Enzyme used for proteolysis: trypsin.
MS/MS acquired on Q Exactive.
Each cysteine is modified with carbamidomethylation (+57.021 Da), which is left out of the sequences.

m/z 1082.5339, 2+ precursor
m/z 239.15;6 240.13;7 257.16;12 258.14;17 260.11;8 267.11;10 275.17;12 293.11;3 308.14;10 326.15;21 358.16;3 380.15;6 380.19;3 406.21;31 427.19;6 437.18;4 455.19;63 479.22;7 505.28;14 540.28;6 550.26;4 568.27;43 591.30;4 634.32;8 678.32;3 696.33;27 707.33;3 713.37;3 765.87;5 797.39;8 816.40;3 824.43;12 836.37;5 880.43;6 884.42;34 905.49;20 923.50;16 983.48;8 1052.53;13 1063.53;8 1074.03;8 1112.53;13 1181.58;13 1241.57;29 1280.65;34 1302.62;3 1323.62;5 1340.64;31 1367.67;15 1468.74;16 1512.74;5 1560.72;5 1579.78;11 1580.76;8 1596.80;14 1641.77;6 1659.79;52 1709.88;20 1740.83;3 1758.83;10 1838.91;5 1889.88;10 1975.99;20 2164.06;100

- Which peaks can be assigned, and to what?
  {"275.17": "y2 +QK", "406.21": "y3 +M", "505.28": "y4 +V", "634.32": "y5 +E", "797.39": "y6 +Y", "884.42": "y7 +S", "983.48": "y8 +V", "1112.53": "y9 +E", "1241.57": "y10 +E", "1340.64": "y11 +V", "1468.74": "y12 +K", "1596.80": "y13 +Q", "1709.88": "y14 +I", "1838.91": "y15 +E", "1975.99": "y16 +H", "326.15": "b3 +TSH", "455.19": "b4 +E", "568.27": "b5 +I", "696.33": "b6 +Q", "824.43": "b7 +K", "923.50": "b8 +V", "1052.53": "b9 +E", "1181.58": "b10 +E", "591.30": "b10^2+", "1280.65": "b11 +V", "1367.67": "b12 +S", "765.87": "b13^2+ +Y", "1659.79": "b14 +E", "1889.88": "b16 +VM", "257.16": "y2-H2O", "258.14": "y2-NH3", "1323.62": "y11-NH3", "1579.78": "y13-NH3", "308.14": "b3-H2O", "437.18": "b4-H2O", "550.26": "b5-H2O", "678.32": "b6-H2O", "905.49": "b8-H2O", "1512.74": "b13-H2O", "1641.77": "b14-H2O", "1740.83": "b15-H2O", "427.19": "a4", "540.28": "a5", "1074.03": "parent-NH3^2+", "2164.06": "parent", "260.11": "internal MQ", "267.11": "internal HE", "293.11": "internal YE", "358.16": "internal VEE", "380.15": "internal SYE", "380.19": "internal HEI", "479.22": "internal EVSY"}

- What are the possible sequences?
  TSHEIQKVEEVSYEVMQK [0.99]

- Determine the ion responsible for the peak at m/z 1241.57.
  m/z: 1241.57 | Ion: y10 | Description: the last 10 residues (EEVSYEVMQK), charge 1+

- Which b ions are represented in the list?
  b3, b4, b5, b6, b7, b8, b9, b10, b11, b12, b13, b14 and b16.